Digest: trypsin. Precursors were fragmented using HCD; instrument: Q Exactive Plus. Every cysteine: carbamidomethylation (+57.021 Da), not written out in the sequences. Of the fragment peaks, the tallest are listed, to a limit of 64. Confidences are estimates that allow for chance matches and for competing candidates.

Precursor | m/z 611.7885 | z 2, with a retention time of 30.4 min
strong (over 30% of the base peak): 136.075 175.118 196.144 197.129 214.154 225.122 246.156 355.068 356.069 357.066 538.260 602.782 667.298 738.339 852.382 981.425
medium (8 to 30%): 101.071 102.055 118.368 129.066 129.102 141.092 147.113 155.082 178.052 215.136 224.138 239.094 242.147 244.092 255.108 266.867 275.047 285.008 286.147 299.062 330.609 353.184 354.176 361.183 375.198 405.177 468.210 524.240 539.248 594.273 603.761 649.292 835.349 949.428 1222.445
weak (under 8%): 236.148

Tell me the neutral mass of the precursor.
1221.562 Da, the result of (m/z minus 1.00728) times 2.

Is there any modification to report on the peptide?
Modifications to report: none.

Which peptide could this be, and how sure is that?
QLENAEYEAR - very high

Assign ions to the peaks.
* 101.071 = a1
* 102.055 = Imm-E
* 136.075 = Imm-Y
* 175.118 = y1
* 214.154 = a2
* 224.138 = b2-H2O
* 225.122 = b2-NH3
* 242.147 = b2
* 244.092 = int(EN)
* 246.156 = y2
* 353.184 = b3-H2O
* 375.198 = y3
* 468.210 = b4-NH3
* 538.260 = y4
* 539.248 = b5-NH3
* 602.782 = precursor-H2O(2+)
* 649.292 = y5-H2O
* 667.298 = y5
* 738.339 = y6
* 835.349 = y7-NH3
* 852.382 = y7
* 981.425 = y8

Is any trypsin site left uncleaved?
None were missed.

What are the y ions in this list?
y1, y2, y3, y4, y5, y6, y7 and y8.

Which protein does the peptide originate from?
MalT-like TPR region domain-containing protein (Mp_4g23810, A0AAF6BD45), residues 623 to 632; it is shared, with other genes numbering 1.

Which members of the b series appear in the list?
b2.